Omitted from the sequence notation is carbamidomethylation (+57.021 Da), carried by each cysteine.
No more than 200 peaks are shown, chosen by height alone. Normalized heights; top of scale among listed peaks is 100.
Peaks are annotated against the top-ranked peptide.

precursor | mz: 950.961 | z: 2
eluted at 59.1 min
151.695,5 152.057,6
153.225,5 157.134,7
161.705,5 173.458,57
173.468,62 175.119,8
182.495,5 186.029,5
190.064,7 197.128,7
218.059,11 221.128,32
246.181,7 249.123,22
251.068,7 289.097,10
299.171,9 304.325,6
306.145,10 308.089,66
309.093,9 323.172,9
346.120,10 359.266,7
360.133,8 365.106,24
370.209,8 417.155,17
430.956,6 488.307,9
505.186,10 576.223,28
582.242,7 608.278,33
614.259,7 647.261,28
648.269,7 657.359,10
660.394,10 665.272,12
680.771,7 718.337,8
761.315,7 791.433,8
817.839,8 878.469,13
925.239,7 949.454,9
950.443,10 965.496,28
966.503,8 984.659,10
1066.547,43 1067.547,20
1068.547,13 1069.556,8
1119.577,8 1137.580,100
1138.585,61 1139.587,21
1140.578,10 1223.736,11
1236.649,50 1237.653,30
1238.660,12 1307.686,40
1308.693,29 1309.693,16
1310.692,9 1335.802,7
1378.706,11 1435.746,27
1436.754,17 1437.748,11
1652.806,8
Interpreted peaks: 246.181 y(2), 359.266 y(3), 488.307 y(4), 660.394 y(6), 791.433 y(7), 878.469 y(8), 965.496 y(9), 1066.547 y(10), 1137.580 y(11), 1236.649 y(12), 1307.686 y(13), 1435.746 y(15), 1652.806 y(17), 249.123 b(2), 306.145 b(3), 665.272 b(7), 1119.577 y(11)-H2O, 505.186 b(5)-H2O, 576.223 b(6)-H2O, 647.261 b(7)-H2O, 221.128 a(2), 190.064 int. GC-CO, 218.059 int. GC, 289.097 int. CGA, 299.171 int. GAAV, 346.120 int. GCGA, 360.133 int. CGAA, 648.269 b(7)-H2O 13C, 966.503 y(9) 13C, 1067.547 y(10) 13C, 1068.547 y(10) 13C2, 1069.556 y(10) 13C3, 1138.585 y(11) 13C, 1139.587 y(11) 13C2, 1237.653 y(12) 13C, 1238.660 y(12) 13C2, 1308.693 y(13) 13C, 1309.693 y(13) 13C2, 1310.692 y(13) 13C3, 1436.754 y(15) 13C, 1437.748 y(15) 13C2
Candidates, best first:
1. TFGCGAAVATSSMATELVK (confidence 0.99)
Modified residues: only the fixed ones | Elemental formula: C80H133N21O28S2 | Bond coverage: 14 of 18 | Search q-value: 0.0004 | Precursor neutral mass: 1899.907 Da | Order taken from the database: T1-F2, G5-A6, A14-T15, V18-K19

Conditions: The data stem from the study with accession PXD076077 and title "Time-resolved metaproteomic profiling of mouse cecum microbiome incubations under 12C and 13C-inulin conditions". Proteolysis was carried out with trypsin. Instrument = Orbitrap Fusion; fragmentation = HCD.